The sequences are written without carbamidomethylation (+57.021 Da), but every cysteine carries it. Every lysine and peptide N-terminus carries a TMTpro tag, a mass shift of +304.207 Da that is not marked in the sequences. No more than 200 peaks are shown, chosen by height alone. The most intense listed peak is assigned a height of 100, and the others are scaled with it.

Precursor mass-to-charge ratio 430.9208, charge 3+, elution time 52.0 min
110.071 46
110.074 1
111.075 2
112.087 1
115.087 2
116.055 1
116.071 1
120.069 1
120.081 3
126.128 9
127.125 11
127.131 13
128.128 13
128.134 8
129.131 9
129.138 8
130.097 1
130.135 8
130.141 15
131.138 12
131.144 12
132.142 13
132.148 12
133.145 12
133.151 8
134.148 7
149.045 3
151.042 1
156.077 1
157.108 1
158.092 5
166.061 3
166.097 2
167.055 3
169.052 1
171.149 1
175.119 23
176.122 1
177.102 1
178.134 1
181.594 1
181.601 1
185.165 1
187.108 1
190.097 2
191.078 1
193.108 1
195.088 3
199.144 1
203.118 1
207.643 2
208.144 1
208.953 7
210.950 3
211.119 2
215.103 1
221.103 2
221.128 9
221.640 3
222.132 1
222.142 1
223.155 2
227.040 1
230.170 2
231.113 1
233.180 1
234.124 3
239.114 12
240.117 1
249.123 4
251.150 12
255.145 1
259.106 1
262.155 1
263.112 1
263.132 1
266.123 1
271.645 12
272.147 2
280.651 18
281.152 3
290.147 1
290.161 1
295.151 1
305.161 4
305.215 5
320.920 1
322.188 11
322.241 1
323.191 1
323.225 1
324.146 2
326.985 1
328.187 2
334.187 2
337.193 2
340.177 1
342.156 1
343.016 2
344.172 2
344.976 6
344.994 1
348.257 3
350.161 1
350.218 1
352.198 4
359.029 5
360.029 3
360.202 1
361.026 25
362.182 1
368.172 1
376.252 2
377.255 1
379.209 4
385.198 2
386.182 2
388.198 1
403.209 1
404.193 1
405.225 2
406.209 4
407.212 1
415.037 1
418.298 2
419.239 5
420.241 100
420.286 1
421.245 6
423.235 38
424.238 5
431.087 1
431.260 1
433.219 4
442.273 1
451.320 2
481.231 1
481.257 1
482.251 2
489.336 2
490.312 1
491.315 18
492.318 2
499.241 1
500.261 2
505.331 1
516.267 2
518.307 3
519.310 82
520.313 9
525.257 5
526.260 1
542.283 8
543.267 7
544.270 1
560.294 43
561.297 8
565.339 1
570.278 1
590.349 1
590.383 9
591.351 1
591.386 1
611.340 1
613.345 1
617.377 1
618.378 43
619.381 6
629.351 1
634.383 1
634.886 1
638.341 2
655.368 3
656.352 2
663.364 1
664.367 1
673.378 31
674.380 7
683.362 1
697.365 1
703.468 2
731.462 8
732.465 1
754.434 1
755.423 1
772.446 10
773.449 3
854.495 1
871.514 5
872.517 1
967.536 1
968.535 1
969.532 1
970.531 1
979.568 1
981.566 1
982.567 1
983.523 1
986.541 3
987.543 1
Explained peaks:
| m/z | ion |
|---|---|
| 175.119 | y1 +R |
| 322.188 | y2 +F |
| 423.235 | y3 +T |
| 560.294 | y4 +H |
| 280.651 | y4^2 |
| 673.378 | y5 +L |
| 337.193 | y5^2 |
| 772.446 | y6 +V |
| 871.514 | y7 +V |
| 420.241 | b1 +D |
| 519.310 | b2 +V |
| 618.378 | b3 +V |
| 731.462 | b4 +L |
| 157.108 | y1-H2O |
| 158.092 | y1-NH3 |
| 305.161 | y2-NH3 |
| 405.225 | y3-H2O |
| 406.209 | y3-NH3 |
| 203.118 | y3-H2O^2 |
| 542.283 | y4-H2O |
| 543.267 | y4-NH3 |
| 271.645 | y4-H2O^2 |
| 655.368 | y5-H2O |
| 656.352 | y5-NH3 |
| 328.187 | y5-H2O^2 |
| 754.434 | y6-H2O |
| 755.423 | y6-NH3 |
| 854.495 | y7-NH3 |
| 491.315 | a2 |
| 590.383 | a3 |
| 703.468 | a4 |
| 171.149 | int VV-CO |
| 199.144 | int VV |
| 211.119 | int HT-CO |
| 221.103 | int HT-H2O |
| 221.128 | int TF-CO |
| 223.155 | int LH-CO |
| 231.113 | int TF-H2O |
| 239.114 | int HT |
| 249.123 | int TF |
| 251.150 | int LH |
| 334.187 | int LHT-H2O |
| 350.218 | int VLH |
| 352.198 | int LHT |
| 368.172 | int HTF-H2O |
| 386.182 | int HTF |
| 110.071 | imm(H) |
| 112.087 | imm(R-NH3) |
| 120.081 | imm(F) |
| 305.215 | tag ion |
| 126.128 | reporter |
| 127.125 | reporter |
| 127.131 | reporter |
| 128.128 | reporter |
| 128.134 | reporter |
| 129.131 | reporter |
| 129.138 | reporter |
| 130.135 | reporter |
| 130.141 | reporter |
| 131.138 | reporter |
| 131.144 | reporter |
| 132.142 | reporter |
| 132.148 | reporter |
| 133.145 | reporter |
| 133.151 | reporter |
| 134.148 | reporter |
| 111.075 | imm(H)+i |
| 176.122 | y1+i |
| 222.132 | int TF-CO+i |
| 240.117 | int HT+i |
| 272.147 | y4-H2O^2+i |
| 281.152 | y4^2+i |
| 323.191 | y2+i |
| 407.212 | y3-NH3+i |
| 421.245 | b1+i |
| 424.238 | y3+i |
| 492.318 | a2+i |
| 520.313 | b2+i |
| 544.270 | y4-NH3+i |
| 561.297 | y4+i |
| 591.386 | a3+i |
| 619.381 | b3+i |
| 674.380 | y5+i |
| 732.465 | b4+i |
| 773.449 | y6+i |
| 872.517 | y7+i |
Ranking:
1. DVVLHTFR 0.99
Mods: only the fixed ones
Formula: C53[13C]7H96N14[15N]2O15
Precursor error: -0.8 ppm
Explained intensity: 81%
Backbone bonds with an ion: 7 of 7
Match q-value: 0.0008
Protein: Haloacid dehalogenase-like hydrolase domain-containing protein 3 (Hdhd3, Q9CYW4)
Precursor neutral mass: 1289.741 Da
Order not shown by the fragments: none

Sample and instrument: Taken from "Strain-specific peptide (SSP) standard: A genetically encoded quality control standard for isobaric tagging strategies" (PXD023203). The sample was sourced from Mus musculus. Mouse liver proteins digested with trypsin, peptides labelled with TMTpro 16-plex, pooled 1:1 across channels, C18 SPE; Orbitrap Eclipse LC-MS with hrMS2, SPS-MS3 or RTS-MS3 acquisition, with or without FAIMS. Sample details: material: liver; mixed channels: liver from 8 mouse strains (129S1/SvImJ, A/J, C57BL/6J, CAST/EiJ, NOD/ShiLtJ, NZO/HlLtJ, PWK/PhJ, WSB/EiJ). Enzyme: trypsin. The peptide ions were fragmented by HCD; the mass spectrometer was Orbitrap Eclipse.